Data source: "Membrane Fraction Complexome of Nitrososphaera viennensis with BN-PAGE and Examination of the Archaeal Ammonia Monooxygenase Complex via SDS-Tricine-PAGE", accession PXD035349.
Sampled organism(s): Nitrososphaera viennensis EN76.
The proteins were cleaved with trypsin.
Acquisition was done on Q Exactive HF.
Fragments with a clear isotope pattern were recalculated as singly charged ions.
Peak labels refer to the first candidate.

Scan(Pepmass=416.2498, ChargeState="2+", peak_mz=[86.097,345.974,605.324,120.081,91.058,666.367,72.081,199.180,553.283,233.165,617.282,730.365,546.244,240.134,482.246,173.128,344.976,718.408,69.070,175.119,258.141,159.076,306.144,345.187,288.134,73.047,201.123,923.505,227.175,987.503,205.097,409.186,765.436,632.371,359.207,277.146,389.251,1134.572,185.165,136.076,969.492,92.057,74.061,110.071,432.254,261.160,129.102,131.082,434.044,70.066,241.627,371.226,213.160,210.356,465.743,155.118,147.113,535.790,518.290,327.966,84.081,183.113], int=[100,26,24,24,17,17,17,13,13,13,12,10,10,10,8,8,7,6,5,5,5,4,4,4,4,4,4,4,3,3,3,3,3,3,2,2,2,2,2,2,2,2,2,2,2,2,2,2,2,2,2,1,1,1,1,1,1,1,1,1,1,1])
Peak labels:
74.061 → Imm-T
86.097 → Imm-L/I
175.119 → y1
199.180 → a2
227.175 → b2
389.251 → y3
518.290 → y4
605.324 → y5
718.408 → y6
Top candidate: ILSELTR (confidence 98%)
Mods: none; Formula: C36H66N10O12; Monoisotopic mass: 830.4862 Da; Share of listed intensity explained: 36%; Bonds covered: 5 of 6; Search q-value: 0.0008; Protein's organism: Nitrososphaera viennensis; Observed mass: 830.485 Da